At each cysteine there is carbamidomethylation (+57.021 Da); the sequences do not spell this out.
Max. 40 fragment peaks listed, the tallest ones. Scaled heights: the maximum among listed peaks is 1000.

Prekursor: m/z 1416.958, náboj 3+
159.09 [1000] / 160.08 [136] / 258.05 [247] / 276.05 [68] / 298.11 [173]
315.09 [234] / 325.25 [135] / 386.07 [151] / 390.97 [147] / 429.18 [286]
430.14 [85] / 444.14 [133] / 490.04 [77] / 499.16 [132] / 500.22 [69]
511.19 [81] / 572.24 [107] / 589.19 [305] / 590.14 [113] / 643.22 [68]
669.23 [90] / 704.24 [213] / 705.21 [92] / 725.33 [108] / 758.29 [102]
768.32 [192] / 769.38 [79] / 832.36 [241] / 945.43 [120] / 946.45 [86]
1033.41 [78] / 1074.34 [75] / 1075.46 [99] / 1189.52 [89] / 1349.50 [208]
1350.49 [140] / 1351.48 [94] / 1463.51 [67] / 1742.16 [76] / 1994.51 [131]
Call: [Carbamyl]-DVWKPVPCQICVCDNGNVLCDDVICDELKDCPNAK 40%
Precursor neutral mass: 4247.852 Da
Interpreted peaks:
- immonium W, 159.09
- y5+, 589.19
- y4+, 429.18
- b2+, 258.05
- y7+, 832.36
- y3-NH3+, 315.09
- y6+, 704.24
- y11+, 1349.50
- b6+, 768.32
- y11+ isotope, 1350.49
- b3+, 444.14
- y8+, 945.43
- y5+ isotope, 590.14
- b4+, 572.24
- y27+++, 1075.46
- y6+ isotope, 705.21
- b5+, 669.23
- y10+, 1189.52
- y8+ isotope, 946.45
- y4+ isotope, 430.14
- b6+ isotope, 769.38
- y17++, 1033.41
- y9+, 1074.34

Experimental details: Proteolytic enzyme: trypsin. Ions fragmented via HCD. Low-resolution MS/MS; allow 0.5 m/z on fragment masses.